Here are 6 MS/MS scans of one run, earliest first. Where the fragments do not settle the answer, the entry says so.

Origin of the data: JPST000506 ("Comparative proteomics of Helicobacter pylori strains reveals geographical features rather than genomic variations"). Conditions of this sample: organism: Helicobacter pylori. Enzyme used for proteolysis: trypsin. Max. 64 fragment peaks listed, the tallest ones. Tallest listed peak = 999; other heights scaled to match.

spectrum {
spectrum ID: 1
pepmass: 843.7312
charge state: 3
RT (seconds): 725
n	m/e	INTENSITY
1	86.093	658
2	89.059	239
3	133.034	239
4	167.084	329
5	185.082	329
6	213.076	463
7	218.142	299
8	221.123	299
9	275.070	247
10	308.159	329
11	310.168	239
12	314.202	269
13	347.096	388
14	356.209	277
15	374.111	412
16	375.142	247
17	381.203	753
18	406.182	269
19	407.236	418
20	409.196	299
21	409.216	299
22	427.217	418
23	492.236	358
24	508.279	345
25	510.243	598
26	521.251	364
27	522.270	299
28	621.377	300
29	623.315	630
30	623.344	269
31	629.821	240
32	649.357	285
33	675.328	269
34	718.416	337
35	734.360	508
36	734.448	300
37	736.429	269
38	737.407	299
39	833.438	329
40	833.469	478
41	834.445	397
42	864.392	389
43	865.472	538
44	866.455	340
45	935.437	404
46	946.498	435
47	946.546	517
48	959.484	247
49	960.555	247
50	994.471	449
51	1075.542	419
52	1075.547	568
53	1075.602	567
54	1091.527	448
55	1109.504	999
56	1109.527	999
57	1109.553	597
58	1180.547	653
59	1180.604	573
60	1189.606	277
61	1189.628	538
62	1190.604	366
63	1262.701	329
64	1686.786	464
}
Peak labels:
m/z 308.159: b3-H2O
m/z 409.216: b4-H2O
m/z 427.217: b4
m/z 492.236: y4-H2O
m/z 623.344: y5
m/z 675.328: b11 2+
m/z 718.416: y6-H2O
m/z 736.429: y6
m/z 833.438: b7
m/z 865.472: y7
m/z 946.546: b8
m/z 1075.602: b9
m/z 1091.527: y9-H2O
m/z 1109.527: y9
m/z 1189.628: b10
Candidate sequences: {"DPLTIH(cam)VLENC(cam)ADEELLEYAK": 0.35, "none of these": 0.65}

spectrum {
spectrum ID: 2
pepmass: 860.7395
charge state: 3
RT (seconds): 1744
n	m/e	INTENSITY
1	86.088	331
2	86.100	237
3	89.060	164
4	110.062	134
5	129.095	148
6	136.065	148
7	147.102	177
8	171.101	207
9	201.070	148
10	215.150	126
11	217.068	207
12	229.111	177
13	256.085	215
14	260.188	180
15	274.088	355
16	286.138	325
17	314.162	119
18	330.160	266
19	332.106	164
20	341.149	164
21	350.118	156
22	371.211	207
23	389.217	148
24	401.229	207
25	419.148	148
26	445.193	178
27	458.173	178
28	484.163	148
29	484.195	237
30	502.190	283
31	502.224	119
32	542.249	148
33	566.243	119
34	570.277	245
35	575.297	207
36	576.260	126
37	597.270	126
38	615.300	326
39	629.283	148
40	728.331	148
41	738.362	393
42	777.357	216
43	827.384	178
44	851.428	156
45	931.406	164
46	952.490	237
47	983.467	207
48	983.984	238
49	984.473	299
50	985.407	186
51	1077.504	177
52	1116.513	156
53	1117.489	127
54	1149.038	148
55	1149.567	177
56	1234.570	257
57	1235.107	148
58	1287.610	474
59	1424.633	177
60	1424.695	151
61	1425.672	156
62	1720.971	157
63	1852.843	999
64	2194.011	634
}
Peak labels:
m/z 286.138: b3
m/z 332.106: int. DTD
m/z 445.193: int. DTDL
m/z 484.195: b5-H2O
m/z 575.297: y5
m/z 615.300: b6
m/z 738.362: y6
m/z 777.357: y12 2+
m/z 952.490: y8
m/z 983.467: y16 2+
m/z 1287.610: y10
m/z 1424.633: y11
m/z 1852.843: y15
m/z 2194.011: y18
Candidate sequences: {"LGDTDLIAEVEHD(cam)YTIYGEELK": 0.30, "LGDTDLIAEVEH(cam)DYTIYGEELK": 0.10, "none of these": 0.60}
The site of the modification is ambiguous.

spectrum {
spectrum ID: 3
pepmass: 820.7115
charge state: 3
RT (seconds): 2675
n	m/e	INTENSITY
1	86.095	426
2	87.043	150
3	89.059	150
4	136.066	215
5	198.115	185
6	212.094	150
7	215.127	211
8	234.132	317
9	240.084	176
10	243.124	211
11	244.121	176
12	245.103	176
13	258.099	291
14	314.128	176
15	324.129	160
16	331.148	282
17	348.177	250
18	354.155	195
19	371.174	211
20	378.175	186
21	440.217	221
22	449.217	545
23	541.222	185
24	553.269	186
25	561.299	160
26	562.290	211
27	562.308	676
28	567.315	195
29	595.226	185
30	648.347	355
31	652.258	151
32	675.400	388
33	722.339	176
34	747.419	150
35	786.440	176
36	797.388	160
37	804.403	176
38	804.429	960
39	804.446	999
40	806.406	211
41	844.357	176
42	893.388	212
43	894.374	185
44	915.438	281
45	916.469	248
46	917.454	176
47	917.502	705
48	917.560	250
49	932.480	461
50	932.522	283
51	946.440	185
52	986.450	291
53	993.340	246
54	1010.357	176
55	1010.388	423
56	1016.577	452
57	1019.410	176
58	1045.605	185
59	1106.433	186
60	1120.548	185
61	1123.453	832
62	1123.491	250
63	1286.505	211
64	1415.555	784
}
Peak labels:
m/z 86.095: immonium L/I
m/z 675.400: y6
m/z 786.440: y7-H2O
m/z 804.446: y7
m/z 893.388: b14 2+
m/z 916.469: y15 2+
m/z 932.522: y8
m/z 993.340: b8-NH3
m/z 1010.388: b8
m/z 1045.605: y9
m/z 1106.433: b9-NH3
m/z 1123.453: b9
m/z 1286.505: b10
m/z 1415.555: b11
Candidate sequences: {"(cam)-NDDNIDHEIYELQEILTNSK": 0.30, "none of these": 0.70}

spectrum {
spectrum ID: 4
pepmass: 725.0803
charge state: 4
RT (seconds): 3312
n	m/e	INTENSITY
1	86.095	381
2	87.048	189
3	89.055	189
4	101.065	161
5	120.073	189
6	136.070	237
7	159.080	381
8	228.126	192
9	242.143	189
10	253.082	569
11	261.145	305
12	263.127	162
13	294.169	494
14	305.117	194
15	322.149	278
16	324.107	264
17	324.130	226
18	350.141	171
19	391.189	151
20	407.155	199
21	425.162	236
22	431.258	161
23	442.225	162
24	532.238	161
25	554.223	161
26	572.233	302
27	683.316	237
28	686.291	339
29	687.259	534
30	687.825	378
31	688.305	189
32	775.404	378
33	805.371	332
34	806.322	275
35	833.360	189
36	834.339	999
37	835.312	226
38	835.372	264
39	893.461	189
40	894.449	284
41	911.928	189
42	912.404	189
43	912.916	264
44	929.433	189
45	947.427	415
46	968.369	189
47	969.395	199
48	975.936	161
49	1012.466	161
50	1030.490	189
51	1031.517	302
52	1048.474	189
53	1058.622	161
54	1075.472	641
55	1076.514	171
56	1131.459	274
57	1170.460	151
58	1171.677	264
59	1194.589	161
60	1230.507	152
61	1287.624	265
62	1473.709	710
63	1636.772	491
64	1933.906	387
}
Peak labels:
m/z 86.095: immonium L/I
m/z 324.130: b3
m/z 554.223: b5-H2O
m/z 572.233: b5
m/z 687.259: b6
m/z 687.825: y11 2+
m/z 834.339: b7
m/z 893.461: y7
m/z 911.928: y14 2+
m/z 947.427: b8
m/z 1075.472: b9
m/z 1287.624: y10
m/z 1473.709: y12
m/z 1636.772: y13
m/z 1933.906: y15-NH3
Candidate sequences: {"DHATFN(deam)FLQWYVSEQHEEEVLFK": 0.85, "none of these": 0.15}
Elemental formula: C135H185N31O41; Bonds covered: 11 of 22

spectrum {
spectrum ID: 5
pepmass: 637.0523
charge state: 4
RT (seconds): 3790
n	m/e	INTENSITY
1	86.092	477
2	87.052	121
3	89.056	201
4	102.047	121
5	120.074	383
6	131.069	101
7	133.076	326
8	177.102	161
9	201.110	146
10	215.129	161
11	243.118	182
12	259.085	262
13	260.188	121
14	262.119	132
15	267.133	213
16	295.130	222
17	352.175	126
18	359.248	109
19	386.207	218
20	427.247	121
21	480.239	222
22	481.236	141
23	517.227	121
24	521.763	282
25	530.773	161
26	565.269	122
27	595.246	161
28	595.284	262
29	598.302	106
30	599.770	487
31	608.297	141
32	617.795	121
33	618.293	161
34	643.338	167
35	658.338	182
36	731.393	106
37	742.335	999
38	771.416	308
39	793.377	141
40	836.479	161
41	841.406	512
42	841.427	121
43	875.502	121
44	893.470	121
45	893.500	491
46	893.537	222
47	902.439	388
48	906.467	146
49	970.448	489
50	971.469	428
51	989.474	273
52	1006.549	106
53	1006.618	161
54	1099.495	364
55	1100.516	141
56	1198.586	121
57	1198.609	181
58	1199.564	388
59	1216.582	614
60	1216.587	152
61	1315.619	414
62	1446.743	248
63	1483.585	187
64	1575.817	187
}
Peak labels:
m/z 480.239: y4
m/z 521.763: b10-H2O 2+
m/z 530.773: b10 2+
m/z 565.269: b11-H2O 2+
m/z 595.284: y5
m/z 617.795: b12 2+
m/z 618.293: b12 2+ M+1
m/z 658.338: b6
m/z 742.335: y6
m/z 771.416: b7
m/z 841.406: y7
m/z 902.439: b17 2+
m/z 970.448: y8
m/z 971.469: b9-H2O
m/z 989.474: b9
m/z 1099.495: y9
m/z 1216.587: b12-H2O
m/z 1446.743: b14
m/z 1575.817: b15
Candidate sequences: {"AQLHHAIMSASSVIEEVFN(deam)DFAK": 0.85, "none of these": 0.15}
Elemental formula: C113H173N29O36S; Bonds covered: 11 of 22

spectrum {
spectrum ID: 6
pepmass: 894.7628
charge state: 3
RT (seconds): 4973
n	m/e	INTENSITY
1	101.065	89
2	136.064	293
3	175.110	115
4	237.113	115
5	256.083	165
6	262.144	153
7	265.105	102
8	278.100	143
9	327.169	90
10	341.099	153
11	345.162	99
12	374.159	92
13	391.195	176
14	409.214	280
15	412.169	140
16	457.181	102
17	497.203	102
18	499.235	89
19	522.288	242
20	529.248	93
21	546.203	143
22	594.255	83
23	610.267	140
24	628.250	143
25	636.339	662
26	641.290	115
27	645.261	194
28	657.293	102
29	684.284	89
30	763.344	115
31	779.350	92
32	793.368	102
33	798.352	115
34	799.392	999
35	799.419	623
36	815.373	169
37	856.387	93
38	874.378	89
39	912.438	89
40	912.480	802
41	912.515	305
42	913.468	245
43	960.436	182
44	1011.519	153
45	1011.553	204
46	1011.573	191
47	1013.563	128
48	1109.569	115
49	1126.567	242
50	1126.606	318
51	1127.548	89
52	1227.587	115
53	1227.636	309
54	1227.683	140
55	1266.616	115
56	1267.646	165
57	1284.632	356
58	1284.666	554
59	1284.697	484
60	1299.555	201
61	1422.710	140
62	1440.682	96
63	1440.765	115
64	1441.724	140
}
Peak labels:
m/z 391.195: int. LYN
m/z 409.214: y3
m/z 628.250: b6-NH3
m/z 636.339: y5
m/z 684.284: b7-H2O
m/z 798.352: b8-NH3
m/z 799.419: y6
m/z 815.373: b8
m/z 912.480: y7
m/z 960.436: b9-H2O
m/z 1011.553: y8
m/z 1109.569: y9-NH3
m/z 1126.567: y20 2+
m/z 1126.606: y9
m/z 1227.636: y10
m/z 1267.646: y11-NH3
m/z 1284.666: y11
m/z 1422.710: y13-H2O
m/z 1440.765: y13
Candidate sequences: {"STQNS(fo)VGLYTYGVGTDVLYNIFSR": 0.15, "S(fo)TQNSVGLYTYGVGTDVLYNIFSR": 0.10, "ST(fo)QNSVGLYTYGVGTDVLYNIFSR": 0.05, "none of these": 0.70}
The site of the modification is ambiguous.